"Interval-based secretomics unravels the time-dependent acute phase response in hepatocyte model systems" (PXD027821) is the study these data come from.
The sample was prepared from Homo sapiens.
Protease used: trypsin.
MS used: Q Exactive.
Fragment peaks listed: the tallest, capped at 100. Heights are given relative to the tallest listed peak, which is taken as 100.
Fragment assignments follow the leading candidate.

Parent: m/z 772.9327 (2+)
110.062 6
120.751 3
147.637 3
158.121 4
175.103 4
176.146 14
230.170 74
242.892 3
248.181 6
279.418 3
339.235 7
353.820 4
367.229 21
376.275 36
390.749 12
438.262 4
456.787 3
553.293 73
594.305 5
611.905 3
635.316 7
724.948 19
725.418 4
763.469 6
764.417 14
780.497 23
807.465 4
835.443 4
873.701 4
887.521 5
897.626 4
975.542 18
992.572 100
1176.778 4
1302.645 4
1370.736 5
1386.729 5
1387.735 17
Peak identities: y1 +K(tmt) 376.275, y4 +FTR 780.497, y4²⁺ 390.749, y6 +PD 992.572, b1 +(tmt)-H 367.229, b2 +A 438.262, b3 +D 553.293, y4-NH3 763.469, y6-NH3 975.542, a1 339.235, p-NH3²⁺ 764.417, whole tag 230.170
Peptide: (tmt)-HADPDFTRK(tmt) (strong)
Modifications: a TMT 6/10/11-plex tag on the N-terminus and a TMT 6/10/11-plex tag on K9; Backbone bonds with an ion: 5 of 8; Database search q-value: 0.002; Taxon: Homo sapiens